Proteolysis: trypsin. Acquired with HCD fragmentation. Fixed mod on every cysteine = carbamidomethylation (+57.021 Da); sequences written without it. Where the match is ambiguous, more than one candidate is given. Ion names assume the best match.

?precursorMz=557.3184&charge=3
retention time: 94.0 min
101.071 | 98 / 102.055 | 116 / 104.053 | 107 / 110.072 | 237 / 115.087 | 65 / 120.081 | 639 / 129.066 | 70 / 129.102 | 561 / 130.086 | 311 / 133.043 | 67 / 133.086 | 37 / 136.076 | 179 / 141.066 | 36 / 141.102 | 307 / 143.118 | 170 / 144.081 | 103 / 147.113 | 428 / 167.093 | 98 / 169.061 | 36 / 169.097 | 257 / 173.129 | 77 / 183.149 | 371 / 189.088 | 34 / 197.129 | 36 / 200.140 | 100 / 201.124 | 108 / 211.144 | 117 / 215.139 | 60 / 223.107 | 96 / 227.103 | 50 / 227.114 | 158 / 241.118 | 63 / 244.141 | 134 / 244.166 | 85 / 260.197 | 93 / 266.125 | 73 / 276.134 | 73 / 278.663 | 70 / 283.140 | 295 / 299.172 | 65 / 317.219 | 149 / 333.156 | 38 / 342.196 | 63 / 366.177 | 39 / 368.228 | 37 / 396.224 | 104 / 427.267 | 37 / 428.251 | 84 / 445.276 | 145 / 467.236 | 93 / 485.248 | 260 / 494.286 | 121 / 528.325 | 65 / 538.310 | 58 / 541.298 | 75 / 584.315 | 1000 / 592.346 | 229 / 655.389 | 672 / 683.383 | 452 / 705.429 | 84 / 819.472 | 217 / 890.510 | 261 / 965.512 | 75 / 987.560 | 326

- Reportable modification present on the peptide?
  No.

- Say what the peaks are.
  147.113 = y1 +K, 260.197 = y2 +I, 317.219 = y3 +G, 445.276 = y4 +Q, 592.346 = y5 +F, 705.429 = y6 +L, 819.472 = y7 +N, 890.510 = y8 +A, 987.560 = y9 +P, 494.286 = y9++, 244.141 = b2 +SR, 485.248 = b5 +PGS, 584.315 = b6 +V, 683.383 = b7 +V, 342.196 = b7++, 965.512 = b10 +PAN, 129.102 = y1-H2O, 130.086 = y1-NH3, 427.267 = y4-H2O, 428.251 = y4-NH3, 227.114 = b2-NH3, 467.236 = b5-H2O, 655.389 = a7, 141.102 = PA-CO internal, 169.097 = PA internal, 197.129 = VP internal, 276.134 = FQ internal, 283.140 = PAN internal, 299.172 = ANL internal, 333.156 = FQG internal, 396.224 = PANL internal, 101.071 = Imm-Q, 120.081 = Imm-F

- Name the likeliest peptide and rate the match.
    SRPGSVVPANLFQGIK | near certain

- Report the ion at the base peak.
  m/z 584.315 is due to b6, that is, the first 6 residues (SRPGSV), charge 1+.